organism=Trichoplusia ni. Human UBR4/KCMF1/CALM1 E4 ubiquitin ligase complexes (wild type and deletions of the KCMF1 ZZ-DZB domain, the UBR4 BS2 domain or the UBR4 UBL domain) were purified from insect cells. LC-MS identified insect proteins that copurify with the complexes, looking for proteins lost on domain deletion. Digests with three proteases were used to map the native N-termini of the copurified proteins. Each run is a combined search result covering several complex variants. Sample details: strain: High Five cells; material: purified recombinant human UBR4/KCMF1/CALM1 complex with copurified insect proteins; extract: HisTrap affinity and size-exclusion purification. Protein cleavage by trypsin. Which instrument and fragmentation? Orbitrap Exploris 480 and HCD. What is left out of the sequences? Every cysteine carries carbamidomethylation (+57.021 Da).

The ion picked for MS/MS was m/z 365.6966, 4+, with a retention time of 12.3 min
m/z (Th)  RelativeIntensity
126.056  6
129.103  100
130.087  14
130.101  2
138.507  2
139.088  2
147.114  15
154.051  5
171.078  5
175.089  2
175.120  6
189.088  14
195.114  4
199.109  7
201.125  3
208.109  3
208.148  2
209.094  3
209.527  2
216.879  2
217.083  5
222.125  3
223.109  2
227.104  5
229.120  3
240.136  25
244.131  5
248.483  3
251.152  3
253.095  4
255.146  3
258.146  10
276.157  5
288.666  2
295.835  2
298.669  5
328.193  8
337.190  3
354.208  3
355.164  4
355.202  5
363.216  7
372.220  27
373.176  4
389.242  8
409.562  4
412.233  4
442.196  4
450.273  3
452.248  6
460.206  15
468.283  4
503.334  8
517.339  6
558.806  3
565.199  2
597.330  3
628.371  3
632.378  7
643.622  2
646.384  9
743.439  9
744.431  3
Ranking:
1. SEKDEKPEKLEK (secure)
Formula: C62H106N16O24
Mass error: +0.5 ppm
Explained intensity: 61%
Backbone bonds with an ion: 8 of 11
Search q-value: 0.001
From protein: AT-rich interactive domain-containing protein 4A isoform X2 (LOC113504862, A0A7E5WQX1)
Residues whose order the peaks leave open: S1-E2, K3-D4, E5-K6
Ions assigned: 129.103 (y1-H2O), 372.220 (y6++), 147.114 (y1), 460.206 (b4), 130.087 (y1-NH3), 189.088 (a2), 258.146 (y2-H2O), 646.384 (y5), 743.439 (y6), 389.242 (y3), 363.216 (y6-H2O++), 517.339 (y4), 217.083 (b2), 355.202 (internal EKP), 276.157 (y2), 442.196 (b4-H2O), 468.283 (internal PEKL), 355.164 (internal EKD-H2O), 373.176 (internal EKD), 337.190 (internal EKP-H2O), 597.330 (internal PEKLE), 628.371 (y5-H2O), 248.483 (y6+++)